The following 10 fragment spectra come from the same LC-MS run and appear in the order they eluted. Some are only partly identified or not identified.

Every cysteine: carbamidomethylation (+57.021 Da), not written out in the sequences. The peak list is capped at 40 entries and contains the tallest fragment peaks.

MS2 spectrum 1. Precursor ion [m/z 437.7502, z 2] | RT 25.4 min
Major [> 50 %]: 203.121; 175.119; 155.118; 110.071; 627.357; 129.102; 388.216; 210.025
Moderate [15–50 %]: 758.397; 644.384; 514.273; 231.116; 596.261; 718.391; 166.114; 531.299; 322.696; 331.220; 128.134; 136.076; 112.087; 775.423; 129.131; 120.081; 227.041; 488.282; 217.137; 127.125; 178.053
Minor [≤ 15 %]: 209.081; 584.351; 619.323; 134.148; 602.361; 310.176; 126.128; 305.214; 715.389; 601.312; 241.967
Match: VMLAERR (0.85)
Mods: none; Molecular formula: C36H67N13O10S; Bonds covered: 5 of 6; Protein match: Protein kinase C gamma type (Prkcg, P63318); Protein positions: 365-371; Taxon: Mus musculus; Observed mass: 873.486 Da
Annotation:
- immonium R-17, 112.087
- y1, 175.119
- a2, 203.121
- b2, 231.116
- y5(2+), 322.696
- y2, 331.220
- y6(2+), 388.216
- y4-17, 514.273
- y4, 531.299
- y5-17, 627.357
- y5, 644.384
- y6-17, 758.397
- y6, 775.423

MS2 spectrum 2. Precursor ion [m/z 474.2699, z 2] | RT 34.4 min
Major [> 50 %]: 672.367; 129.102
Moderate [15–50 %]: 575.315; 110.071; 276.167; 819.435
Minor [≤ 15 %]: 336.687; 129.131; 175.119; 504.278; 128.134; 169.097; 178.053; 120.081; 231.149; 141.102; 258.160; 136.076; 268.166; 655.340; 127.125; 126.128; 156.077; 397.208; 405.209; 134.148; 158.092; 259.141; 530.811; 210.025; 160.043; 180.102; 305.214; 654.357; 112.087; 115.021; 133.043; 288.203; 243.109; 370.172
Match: KFPAVETR (0.99)
Mods: none; Molecular formula: C43H70N12O12; Bonds covered: 6 of 7; Protein match: Nck-associated protein 1 (Nckap1, P28660); Protein positions: 63-70; Taxon: Mus musculus; Observed mass: 946.525 Da
Annotation:
- immonium R-17, 112.087
- immonium F, 120.081
- int. PA-28, 141.102
- y1-17, 158.092
- int. PA, 169.097
- y1, 175.119
- b2-18, 258.160
- b2-17, 259.141
- int. PAV, 268.166
- b6(2+), 336.687
- int. PAVE, 397.208
- y3, 405.209
- y4, 504.278
- y5, 575.315
- b6-18, 654.357
- b6-17, 655.340
- b6, 672.367
- y7, 819.435

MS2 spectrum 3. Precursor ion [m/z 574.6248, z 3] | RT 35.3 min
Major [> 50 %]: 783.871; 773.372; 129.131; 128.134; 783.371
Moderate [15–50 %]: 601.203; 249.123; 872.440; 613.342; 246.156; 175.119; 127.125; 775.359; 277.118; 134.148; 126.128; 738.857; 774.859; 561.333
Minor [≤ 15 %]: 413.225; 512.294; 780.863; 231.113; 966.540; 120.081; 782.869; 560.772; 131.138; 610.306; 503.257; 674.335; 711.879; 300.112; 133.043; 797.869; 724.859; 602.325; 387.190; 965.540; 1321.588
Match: no peptide assigned
Observed mass: 1720.853 Da
Part of the spectrum fits: EFVCTVTHR (2+), giving y1 175.119, b2 277.118, y3 413.225, y4 512.294, y5 613.342, y6 773.372, y7 872.440

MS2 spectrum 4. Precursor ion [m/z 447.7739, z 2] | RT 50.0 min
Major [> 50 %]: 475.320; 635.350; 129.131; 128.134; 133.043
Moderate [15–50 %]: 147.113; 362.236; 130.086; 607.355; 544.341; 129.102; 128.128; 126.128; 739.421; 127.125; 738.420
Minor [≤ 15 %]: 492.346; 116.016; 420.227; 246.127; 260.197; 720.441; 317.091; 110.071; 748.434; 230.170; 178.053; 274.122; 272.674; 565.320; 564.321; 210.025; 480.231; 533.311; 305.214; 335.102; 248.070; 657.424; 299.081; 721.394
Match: unidentified
Observed mass: 893.533 Da

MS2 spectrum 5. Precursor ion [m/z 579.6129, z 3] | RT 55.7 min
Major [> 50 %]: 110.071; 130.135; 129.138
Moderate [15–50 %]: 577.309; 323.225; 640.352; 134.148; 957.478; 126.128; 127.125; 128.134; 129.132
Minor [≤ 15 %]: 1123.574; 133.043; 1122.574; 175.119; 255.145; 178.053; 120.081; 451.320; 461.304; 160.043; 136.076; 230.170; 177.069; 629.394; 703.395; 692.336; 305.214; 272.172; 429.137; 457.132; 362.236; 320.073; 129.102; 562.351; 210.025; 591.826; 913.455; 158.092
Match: no reliable match
Observed mass: 1735.817 Da

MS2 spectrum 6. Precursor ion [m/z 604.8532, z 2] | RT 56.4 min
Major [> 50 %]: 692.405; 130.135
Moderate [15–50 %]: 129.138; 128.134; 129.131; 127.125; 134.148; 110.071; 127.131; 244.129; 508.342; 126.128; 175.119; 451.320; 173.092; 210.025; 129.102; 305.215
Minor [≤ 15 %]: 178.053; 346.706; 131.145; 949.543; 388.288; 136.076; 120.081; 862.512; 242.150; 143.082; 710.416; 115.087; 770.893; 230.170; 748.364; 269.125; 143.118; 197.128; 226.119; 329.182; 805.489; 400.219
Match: unknown
Observed mass: 1207.692 Da

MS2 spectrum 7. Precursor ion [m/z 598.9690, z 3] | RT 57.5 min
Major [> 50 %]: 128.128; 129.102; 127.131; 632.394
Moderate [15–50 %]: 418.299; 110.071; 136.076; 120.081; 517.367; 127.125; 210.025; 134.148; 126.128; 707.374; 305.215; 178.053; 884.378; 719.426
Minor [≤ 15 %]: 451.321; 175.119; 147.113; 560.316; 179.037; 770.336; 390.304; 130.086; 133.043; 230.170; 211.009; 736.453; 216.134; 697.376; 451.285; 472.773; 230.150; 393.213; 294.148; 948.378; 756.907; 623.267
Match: unknown
Observed mass: 1793.885 Da

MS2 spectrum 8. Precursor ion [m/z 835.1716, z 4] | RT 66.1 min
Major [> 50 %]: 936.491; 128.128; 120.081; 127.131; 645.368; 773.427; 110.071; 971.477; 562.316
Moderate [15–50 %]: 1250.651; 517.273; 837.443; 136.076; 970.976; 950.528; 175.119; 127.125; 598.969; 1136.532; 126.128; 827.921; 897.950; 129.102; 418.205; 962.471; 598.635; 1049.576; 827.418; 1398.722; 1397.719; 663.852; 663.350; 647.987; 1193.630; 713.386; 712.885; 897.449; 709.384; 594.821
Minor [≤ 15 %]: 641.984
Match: unidentified
Observed mass: 3336.657 Da

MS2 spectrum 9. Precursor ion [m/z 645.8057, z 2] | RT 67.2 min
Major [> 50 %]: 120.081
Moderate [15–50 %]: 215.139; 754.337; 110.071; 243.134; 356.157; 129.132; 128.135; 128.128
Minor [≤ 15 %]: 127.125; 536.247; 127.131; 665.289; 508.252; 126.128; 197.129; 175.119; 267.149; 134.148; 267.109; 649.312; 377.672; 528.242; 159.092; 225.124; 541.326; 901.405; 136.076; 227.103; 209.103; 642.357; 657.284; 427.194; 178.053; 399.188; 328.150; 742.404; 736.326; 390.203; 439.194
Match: ELFFPETAHEA (0.95)
Mods: none; Molecular formula: C60H83N13O19; Bonds covered: 7 of 10; Protein match: Phosphomannomutase 1 (Pmm1, O35621); Protein positions: 252-262; Taxon: Mus musculus; Observed mass: 1289.597 Da
Annotation:
- immonium H, 110.071
- immonium F, 120.081
- int. AH, 209.103
- a2, 215.139
- b2-18, 225.124
- int. PE, 227.103
- b2, 243.134
- int. HE, 267.109
- int. PET, 328.150
- y3, 356.157
- y7(2+), 377.672
- b3, 390.203
- int. PETA, 399.188
- y4, 427.194
- int. ETAH, 439.194
- y5, 528.242
- int. PETAH, 536.247
- y6, 657.284
- int. PETAHE, 665.289
- y7-18, 736.326
- y7, 754.337
- y8, 901.405

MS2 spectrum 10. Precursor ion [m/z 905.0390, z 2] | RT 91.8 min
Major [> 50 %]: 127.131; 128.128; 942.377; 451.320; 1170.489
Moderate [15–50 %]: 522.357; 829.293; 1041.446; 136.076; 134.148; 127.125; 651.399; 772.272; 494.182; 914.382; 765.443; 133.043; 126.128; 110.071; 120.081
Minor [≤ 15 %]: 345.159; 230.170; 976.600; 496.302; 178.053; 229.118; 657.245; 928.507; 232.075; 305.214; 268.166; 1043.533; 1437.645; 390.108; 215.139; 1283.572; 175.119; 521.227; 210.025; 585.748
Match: unassigned
Observed mass: 1808.063 Da

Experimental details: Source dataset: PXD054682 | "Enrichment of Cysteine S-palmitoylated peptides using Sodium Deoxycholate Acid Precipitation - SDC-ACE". The study covers Acyrthosiphon pisum and Mus musculus. Experimental condition: material: tissue membrane protein fraction (pooled TMT mix of six tissues); tmt channels: kidney, heart, brain, liver, brown adipose tissue, white adipose tissue (2 replicates each), tissue mixture; extract: SDC-ACE enriched de-palmitoylated peptides; method: TMTpro labelling, high pH RP fractionation, Orbitrap Exploris 480, HCD; fraction: high pH fraction 03. The proteins underwent trypsin digestion. Dissociation method: HCD.